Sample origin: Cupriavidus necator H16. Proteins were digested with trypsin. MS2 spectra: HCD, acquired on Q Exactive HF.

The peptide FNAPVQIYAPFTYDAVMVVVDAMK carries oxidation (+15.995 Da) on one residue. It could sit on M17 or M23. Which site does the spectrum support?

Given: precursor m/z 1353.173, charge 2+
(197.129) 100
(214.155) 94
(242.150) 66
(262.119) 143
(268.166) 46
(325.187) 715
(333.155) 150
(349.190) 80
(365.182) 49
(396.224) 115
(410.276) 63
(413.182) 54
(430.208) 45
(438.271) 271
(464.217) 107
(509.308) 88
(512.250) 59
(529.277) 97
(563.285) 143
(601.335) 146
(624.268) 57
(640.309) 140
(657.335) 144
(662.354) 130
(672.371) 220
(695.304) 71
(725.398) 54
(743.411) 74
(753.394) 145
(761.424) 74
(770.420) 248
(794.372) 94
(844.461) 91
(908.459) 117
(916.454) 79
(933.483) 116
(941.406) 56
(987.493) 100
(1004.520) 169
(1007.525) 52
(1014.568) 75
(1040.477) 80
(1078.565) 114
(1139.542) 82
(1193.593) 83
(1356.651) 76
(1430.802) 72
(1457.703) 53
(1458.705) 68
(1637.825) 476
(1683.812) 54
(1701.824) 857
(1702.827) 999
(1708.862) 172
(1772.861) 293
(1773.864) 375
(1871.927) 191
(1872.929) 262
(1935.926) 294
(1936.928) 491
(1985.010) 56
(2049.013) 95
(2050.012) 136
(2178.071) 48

Answer: M17 (FNAPVQIYAPFTYDAVM(ox)VVVDAMK). The site that agrees with y4 at 464.217, y5 at 563.285 and y6 at 662.354 is M17 and not M23.

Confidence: 0.98
Explained peaks:
- 197.13: internal PV
- 214.16: internal QI-CO
- 242.15: internal QI
- 262.12: b2
- 268.17: internal APV
- 325.19: internal PVQ
- 333.16: b3
- 349.19: y3
- 396.22: internal APVQ
- 413.18: b4-NH3
- 430.21: b4
- 438.27: internal PVQI
- 464.22: y4
- 512.25: b5-NH3
- 529.28: b5
- 563.29: y5
- 601.34: internal PVQIY
- 624.27: internal PFTYD
- 640.31: b6-NH3
- 657.34: b6
- 662.35: y6
- 672.37: internal PVQIYA
- 695.30: internal PFTYDA
- 743.41: y7-H2O
- 753.39: b7-NH3
- 761.42: y7
- 770.42: b7
- 794.37: y14-NH3²⁺
- 844.46: y8-CH4SO
- 908.46: y8
- 916.45: b8-NH3
- 933.48: b8
- 987.49: b9-NH3
- 1004.52: b9
- 1007.53: y9
- 1014.57: y10-CH4SO
- 1078.57: y10
- 1193.59: y11
- 1356.65: y12
- 1457.70: y13
- 1458.71: y13+i
- 1637.83: y15-CH4SO
- 1683.81: y15-H2O
- 1701.82: y15
- 1702.83: y15+i
- 1708.86: y16-CH4SO
- 1772.86: y16
- 1773.86: y16+i
- 1871.93: y17-CH4SO
- 1872.93: y17-CH4SO+i
- 1935.93: y17
- 1936.93: y17+i
- 1985.01: y18-CH4SO
- 2049.01: y18
- 2050.01: y18+i